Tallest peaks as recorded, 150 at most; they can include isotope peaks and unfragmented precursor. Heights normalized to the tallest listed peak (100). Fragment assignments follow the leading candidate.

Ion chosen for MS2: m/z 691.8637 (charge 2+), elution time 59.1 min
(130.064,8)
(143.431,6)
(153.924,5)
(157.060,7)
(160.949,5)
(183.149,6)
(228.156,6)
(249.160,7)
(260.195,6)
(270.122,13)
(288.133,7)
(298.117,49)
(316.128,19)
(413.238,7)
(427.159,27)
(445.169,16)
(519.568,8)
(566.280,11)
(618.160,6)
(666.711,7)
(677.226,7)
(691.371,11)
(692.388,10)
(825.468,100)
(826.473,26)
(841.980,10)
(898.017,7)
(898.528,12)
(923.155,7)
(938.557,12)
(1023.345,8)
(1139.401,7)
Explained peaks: 825.468 -> y7; 298.117 -> b2-H2O; 427.159 -> b3-H2O; 826.473 -> y7 isotope; 316.128 -> b2; 445.169 -> b3; 938.557 -> y8; 566.280 -> int PPIEE; 413.238 -> y7++; 288.133 -> a2; 260.195 -> y2
Sequence: EWELPPIEELK, very likely
Elemental formula: C65H99N13O20; Monoisotopic mass: 1381.7129 Da; Mass error: -0.1 ppm; Bond coverage: 4 of 10; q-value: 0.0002; Protein: Geranylgeranyl reductase (MSMEI_0998, I7G7T9); Protein's organism: Mycolicibacterium smegmatis

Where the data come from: The sample is from Mycolicibacterium smegmatis. Anti-FLAG M2 resin immunoprecipitation from lysates, elution with 3x FLAG peptide, tryptic digestion; nanoLC on Acclaim PepMap100 50 cm column coupled to Orbitrap Fusion Lumos, label-free. The sample: material: cells; genotype: wild type (untagged); time: stationary phase (24 h); medium: Middlebrook 7H9 with 0.2% glycerol and 0.05% Tween 80; extract: anti-FLAG immunoprecipitation eluate. The peptides result from digestion with trypsin. Instrument = Orbitrap Fusion Lumos; fragmentation = HCD.